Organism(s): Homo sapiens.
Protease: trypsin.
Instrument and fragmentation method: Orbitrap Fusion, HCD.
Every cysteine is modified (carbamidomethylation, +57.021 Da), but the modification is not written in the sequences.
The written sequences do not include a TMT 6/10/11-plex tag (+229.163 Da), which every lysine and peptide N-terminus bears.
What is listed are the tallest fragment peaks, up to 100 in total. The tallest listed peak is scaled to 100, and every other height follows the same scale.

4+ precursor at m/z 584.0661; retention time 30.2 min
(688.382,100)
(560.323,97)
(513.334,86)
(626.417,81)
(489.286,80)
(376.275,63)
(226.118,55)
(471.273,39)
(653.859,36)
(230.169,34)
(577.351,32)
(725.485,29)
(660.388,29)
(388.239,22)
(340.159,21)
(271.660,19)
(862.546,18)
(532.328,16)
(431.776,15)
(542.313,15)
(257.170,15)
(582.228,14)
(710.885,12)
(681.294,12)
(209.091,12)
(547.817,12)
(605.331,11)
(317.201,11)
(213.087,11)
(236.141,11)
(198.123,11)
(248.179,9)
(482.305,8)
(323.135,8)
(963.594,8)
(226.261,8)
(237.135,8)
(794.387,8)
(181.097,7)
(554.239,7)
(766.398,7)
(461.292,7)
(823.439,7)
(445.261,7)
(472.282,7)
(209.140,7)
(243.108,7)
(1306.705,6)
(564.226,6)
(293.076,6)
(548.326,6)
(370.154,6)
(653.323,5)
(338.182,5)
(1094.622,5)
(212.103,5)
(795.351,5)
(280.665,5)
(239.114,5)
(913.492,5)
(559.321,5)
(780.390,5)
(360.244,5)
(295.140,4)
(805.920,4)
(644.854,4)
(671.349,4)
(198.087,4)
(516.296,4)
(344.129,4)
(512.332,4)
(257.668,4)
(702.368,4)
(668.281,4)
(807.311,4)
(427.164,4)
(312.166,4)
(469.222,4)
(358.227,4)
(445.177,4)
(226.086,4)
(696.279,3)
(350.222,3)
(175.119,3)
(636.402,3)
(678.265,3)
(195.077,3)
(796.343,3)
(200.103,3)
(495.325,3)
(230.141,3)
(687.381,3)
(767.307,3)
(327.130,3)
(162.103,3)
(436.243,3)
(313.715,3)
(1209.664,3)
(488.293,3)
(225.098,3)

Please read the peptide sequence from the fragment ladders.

The precursor m/z of 584.0661 at charge 4+ translates to a neutral mass of 2332.235 Da.

y series from the C-terminal end, starting value H2O + H+ (19.018):
y1 376.275: +357.257 = K(+229.16)
y2 513.334: +137.059 = H
y3 626.417: +113.083 = L/I
y4 725.485: +99.068 = V
y5 862.546: +137.061 = H
y6 963.594: +101.048 = T
y7 1094.622: +131.028 = M
y8 1209.664: +115.042 = D
y9 1306.705: +97.041 = P
Taking the last y ion from MH+ leaves 1026.54 = a gap, not read here

In the b series, reading runs from the N-terminus and begins at a proton (1.007):
b1 317.201: +316.194 = S with the terminal +229.16
b2 388.239: +71.038 = A
b3 489.286: +101.047 = T
b4 560.323: +71.037 = A
b5 688.382: +128.059 = Q
b7 913.492: +225.110 = a gap that could be P + Q

Between the cleavages of b 913.492 and y 1306.705, by the precursor mass: 114.05 = N

Result: SATAQ[225.110]NPDMTHVLHK, incomplete where a mass is shown. Any L could be I.

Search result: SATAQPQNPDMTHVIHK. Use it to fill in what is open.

225.110 Da is PQ, whose residues add up to 225.111.
Its calculated mass is 2332.236 Da, and the precursor gives 2332.235.

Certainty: almost certain
Labelled peaks: 198.123 (internal QP-CO), 200.103 (internal AQ), 209.140 (internal HV-CO), 212.103 (internal NP), 213.087 (internal PD), 226.118 (internal QP), 230.169 (intact tag), 237.135 (internal HV), 239.114 (internal TH), 243.108 (internal QN), 257.170 (y2^2+), 313.715 (y3^2+), 317.201 (b1), 327.130 (internal NPD), 338.182 (internal THV), 340.159 (internal PQN), 344.129 (internal PDM), 360.244 (a2), 370.154 (internal MTH), 376.275 (y1), 388.239 (b2), 431.776 (y5^2+), 436.243 (y9^3+), 445.177 (internal PDMT), 461.292 (a3), 469.222 (internal MTHV), 471.273 (b3-H2O), 482.305 (y6^2+), 489.286 (b3), 495.325 (y2-H2O), 513.334 (y2), 532.328 (a4), 542.313 (b4-H2O), 547.817 (y7^2+), 560.323 (b4), 605.331 (y8^2+), 626.417 (y3), 644.854 (y9-H2O^2+), 653.323 (b16^3+), 653.859 (y9^2+), 660.388 (a5), 671.349 (b5-NH3), 688.382 (b5), 702.368 (y10-NH3^2+), 710.885 (y10^2+), 725.485 (y4), 766.398 (y11-NH3^2+), 823.439 (y12^2+), 862.546 (y5), 913.492 (b7), 963.594 (y6), 1094.622 (y7), 1209.664 (y8), 1306.705 (y9)